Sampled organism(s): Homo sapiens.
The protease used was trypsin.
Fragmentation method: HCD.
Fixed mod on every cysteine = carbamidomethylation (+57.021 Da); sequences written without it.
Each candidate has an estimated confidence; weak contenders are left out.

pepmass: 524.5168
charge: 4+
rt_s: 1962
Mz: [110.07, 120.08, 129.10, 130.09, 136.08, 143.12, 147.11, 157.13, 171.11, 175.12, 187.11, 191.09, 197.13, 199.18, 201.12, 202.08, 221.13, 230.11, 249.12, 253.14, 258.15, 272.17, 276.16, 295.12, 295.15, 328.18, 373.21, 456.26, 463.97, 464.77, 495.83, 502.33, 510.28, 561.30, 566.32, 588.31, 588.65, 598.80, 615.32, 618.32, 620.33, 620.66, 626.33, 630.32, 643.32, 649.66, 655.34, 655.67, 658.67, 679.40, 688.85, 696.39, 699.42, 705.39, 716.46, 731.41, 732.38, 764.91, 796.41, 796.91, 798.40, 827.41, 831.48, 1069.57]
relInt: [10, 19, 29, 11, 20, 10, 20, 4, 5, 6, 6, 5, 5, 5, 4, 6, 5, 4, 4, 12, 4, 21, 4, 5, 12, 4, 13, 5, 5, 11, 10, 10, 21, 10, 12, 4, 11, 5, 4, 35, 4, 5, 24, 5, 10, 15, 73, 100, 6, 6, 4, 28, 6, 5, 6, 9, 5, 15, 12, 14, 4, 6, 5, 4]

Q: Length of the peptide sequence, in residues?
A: 18 residues long.

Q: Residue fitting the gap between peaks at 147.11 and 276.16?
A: Taking the difference yields 129.05, in agreement with glutamate (E), residue mass 129.04.

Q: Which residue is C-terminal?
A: Lysine, written K.

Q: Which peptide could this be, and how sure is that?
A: MSNSFHGIRPPQLEQPEK
Conf.: 0.99

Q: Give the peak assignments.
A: 655.67 is y17+++ M+1 | 655.34 is y17+++ | 129.10 is y1-H2O | 696.39 is y12++ | 626.33 is y16+++ | 510.28 is y13+++ | 147.11 is y1 | 120.08 is immonium F | 764.91 is y13++ | 373.21 is y3 | 130.09 is y1-NH3 | 110.07 is immonium H | 187.11 is y3++ | 630.32 is y5 | 191.09 is a2 | 276.16 is y2 | 258.15 is y2-H2O | 588.31 is y15+++

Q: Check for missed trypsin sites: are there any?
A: Zero.

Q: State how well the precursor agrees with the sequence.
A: The m/z should be 524.5152 in theory, so the error is +3.1 ppm.

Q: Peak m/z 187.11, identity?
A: The peak at m/z 187.11 is the ion y3++, which here means the last 3 residues (PEK), charge 2+.

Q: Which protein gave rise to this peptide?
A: Rho-related BTB domain-containing protein 3 (RHOBTB3, O94955), residues 212 to 229.